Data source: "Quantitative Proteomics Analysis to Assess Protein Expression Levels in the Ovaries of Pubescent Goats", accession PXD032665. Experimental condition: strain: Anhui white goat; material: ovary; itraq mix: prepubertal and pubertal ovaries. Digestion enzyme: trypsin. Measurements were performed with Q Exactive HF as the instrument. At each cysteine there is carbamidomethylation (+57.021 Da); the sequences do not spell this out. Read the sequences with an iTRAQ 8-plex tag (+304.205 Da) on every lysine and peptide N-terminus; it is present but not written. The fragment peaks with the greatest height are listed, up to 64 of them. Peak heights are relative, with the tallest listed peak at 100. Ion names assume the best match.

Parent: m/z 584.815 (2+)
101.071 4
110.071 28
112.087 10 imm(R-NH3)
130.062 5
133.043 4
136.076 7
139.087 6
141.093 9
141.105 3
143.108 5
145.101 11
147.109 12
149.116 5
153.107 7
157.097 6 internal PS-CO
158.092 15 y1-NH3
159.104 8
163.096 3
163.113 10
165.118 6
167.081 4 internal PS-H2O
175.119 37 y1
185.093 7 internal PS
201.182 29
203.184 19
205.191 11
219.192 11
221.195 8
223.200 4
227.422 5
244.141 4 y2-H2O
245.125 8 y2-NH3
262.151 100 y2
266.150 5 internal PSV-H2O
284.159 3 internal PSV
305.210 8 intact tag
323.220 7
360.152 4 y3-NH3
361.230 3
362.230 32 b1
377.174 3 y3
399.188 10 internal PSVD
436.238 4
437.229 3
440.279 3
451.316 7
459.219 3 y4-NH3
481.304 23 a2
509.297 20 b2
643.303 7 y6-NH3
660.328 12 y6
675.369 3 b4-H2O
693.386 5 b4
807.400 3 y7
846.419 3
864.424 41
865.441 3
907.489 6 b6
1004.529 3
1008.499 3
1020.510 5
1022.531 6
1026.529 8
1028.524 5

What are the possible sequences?
GFPSVDSR
Probability correct: 0.98

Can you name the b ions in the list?
b1, b2, b4 and b6.